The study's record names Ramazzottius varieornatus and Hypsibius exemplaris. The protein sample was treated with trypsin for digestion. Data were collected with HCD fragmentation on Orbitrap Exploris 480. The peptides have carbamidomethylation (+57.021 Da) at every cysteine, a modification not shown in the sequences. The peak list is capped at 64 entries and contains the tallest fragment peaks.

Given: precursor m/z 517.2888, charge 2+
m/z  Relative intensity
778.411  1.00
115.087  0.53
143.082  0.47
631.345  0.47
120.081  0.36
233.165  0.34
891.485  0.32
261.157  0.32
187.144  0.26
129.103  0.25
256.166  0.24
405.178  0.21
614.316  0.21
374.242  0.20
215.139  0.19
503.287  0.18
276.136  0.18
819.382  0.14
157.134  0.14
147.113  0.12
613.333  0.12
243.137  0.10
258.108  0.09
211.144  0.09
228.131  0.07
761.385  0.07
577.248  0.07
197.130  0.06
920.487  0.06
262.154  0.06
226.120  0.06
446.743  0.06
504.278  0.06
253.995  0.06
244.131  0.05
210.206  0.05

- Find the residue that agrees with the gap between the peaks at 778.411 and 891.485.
  The gap equals 113.074 and corresponds to leucine or isoleucine (L/I), which has a residue mass of 113.084.

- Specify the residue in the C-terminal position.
  Lysine, K.

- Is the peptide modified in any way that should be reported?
  No, none.

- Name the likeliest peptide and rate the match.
  AALFQELNK 0.99

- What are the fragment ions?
  778.411 [y6] | 115.087 [a2] | 143.082 [b2] | 631.345 [y5] | 120.081 [imm(F)] | 891.485 [y7] | 261.157 [y2] | 129.103 [y1-H2O] | 256.166 [b3] | 405.178 [int. FQE] | 614.316 [y5-NH3] | 374.242 [y3] | 503.287 [y4] | 276.136 [int. FQ] | 147.113 [y1] | 613.333 [y5-H2O] | 243.137 [y4-H2O²⁺] | 258.108 [int. QE] | 761.385 [y6-NH3] | 244.131 [y2-NH3]

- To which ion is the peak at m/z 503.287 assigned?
  mz=503.287; ion=y4; description=the last 4 residues (ELNK), charge 1+